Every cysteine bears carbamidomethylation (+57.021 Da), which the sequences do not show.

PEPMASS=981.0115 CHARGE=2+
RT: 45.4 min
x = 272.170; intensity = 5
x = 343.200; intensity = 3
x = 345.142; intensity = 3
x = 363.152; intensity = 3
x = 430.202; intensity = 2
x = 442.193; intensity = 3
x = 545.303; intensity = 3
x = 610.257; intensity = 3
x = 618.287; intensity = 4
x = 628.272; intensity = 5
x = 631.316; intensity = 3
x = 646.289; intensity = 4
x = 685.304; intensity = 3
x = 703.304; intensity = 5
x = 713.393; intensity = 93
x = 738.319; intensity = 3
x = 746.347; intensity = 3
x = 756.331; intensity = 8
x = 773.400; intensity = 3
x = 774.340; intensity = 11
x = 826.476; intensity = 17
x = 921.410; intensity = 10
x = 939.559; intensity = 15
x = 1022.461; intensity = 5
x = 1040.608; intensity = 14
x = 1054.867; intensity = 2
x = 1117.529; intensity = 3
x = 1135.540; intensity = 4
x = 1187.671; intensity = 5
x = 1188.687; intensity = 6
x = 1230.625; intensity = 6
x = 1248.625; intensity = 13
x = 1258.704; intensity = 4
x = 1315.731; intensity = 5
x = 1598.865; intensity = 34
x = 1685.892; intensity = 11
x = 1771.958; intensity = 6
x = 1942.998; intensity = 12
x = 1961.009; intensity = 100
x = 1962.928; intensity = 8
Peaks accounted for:
ion	m/z
y2 +PR	272.170
y5 +TTA	545.303
y7 +PA	713.393
y8 +I	826.476
y9 +L	939.559
y10 +T	1040.608
y11 +F	1187.671
y12 +A	1258.704
y13 +G	1315.731
y15 +PW	1598.865
y16 +S	1685.892
b4	363.152
b6 +PW	646.289
b7 +G	703.304
b8 +A	774.340
b9 +F	921.410
b10 +T	1022.461
b11 +L	1135.540
b12 +I	1248.625
b4-H2O	345.142
b5-H2O	442.193
b6-H2O	628.272
b8-H2O	756.331
b11-H2O	1117.529
b12-H2O	1230.625
a6	618.287
a8	746.347
prec	1961.009
Suggested sequence: STSSPWGAFTLIPATTAPR - 0.99
Molecular formula: C89H137N23O27; Share of listed intensity explained: 88%; Bond coverage: 11 of 18; From protein: TonB-dependent outer membrane receptor (CCNA_01034, A0A0H3C8G9); Protein positions: 357-375; Organism: Caulobacter vibrioides; Neutral mass: 1960.008 Da; Order taken from the database: S1-S3, P5-W6, P13-A14, T15-A17, P18-R19

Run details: The origin of the sample is Caulobacter vibrioides NA1000. Peptides were generated by digestion with trypsin. Measured on timsTOF Pro.